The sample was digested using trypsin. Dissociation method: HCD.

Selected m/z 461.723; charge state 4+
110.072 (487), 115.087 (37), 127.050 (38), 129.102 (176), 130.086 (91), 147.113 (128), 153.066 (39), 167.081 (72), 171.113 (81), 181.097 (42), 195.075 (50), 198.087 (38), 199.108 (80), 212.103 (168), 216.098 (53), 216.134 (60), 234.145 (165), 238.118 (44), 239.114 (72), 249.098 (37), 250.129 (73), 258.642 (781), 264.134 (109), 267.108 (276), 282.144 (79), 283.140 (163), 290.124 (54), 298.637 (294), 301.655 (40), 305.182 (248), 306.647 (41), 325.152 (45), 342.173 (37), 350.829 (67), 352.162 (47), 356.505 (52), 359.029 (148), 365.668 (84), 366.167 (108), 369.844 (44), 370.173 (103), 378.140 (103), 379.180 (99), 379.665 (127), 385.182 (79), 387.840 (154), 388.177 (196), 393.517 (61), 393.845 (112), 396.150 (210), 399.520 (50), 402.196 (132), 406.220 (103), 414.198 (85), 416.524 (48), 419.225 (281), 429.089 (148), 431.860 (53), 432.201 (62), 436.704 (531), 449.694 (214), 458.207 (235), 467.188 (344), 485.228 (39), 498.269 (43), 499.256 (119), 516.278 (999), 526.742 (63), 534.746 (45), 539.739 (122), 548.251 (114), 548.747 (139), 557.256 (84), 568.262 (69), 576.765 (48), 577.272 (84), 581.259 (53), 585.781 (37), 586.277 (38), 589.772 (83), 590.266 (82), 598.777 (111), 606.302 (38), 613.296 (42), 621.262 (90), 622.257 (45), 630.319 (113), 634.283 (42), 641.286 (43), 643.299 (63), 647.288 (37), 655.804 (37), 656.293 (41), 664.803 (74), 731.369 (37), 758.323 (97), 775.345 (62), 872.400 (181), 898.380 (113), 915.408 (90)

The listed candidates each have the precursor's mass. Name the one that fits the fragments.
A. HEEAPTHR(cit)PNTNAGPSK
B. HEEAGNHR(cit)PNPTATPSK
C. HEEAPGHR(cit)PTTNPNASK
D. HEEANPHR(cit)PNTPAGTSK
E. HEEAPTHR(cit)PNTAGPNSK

HEEAPGHR(cit)PTTNPNASK, labeled C.

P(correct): 0.90
Fragment ions: 516.278 = y5+, 258.642 = y5++, 110.072 = imm H, 467.188 = b4+, 419.225 = y4+, 267.108 = b2+, 305.182 = y3+, 458.207 = b8++, 449.694 = b8-NH3++, 396.150 = b3+, 129.102 = y1-H2O+, 212.103 = internal NP, 234.145 = y2+, 283.140 = internal PNA, 548.747 = b10-NH3++, 402.196 = y4-NH3+, 147.113 = y1+, 379.665 = b7++, 548.251 = b10-H2O++, 898.380 = b8-NH3+, 630.319 = y6+, 598.777 = b11-H2O++, 378.140 = b3-H2O+, 370.173 = internal PNAS, 758.323 = b7+, 130.086 = y1-NH3+, 915.408 = b8+, 621.262 = b6+, 414.198 = internal PTTN, 557.256 = b10++, 171.113 = internal PT-CO, 199.108 = internal PT, 664.803 = b12++, 250.129 = y5-NH3++, 239.114 = a2+, 216.134 = y2-H2O+, 216.098 = internal TN, 498.269 = y5-H2O+, 613.296 = y6-NH3+, 181.097 = internal PT-H2O, 656.293 = b12-NH3++, 198.087 = internal TN-H2O, 249.098 = b2-H2O+, 731.369 = y7+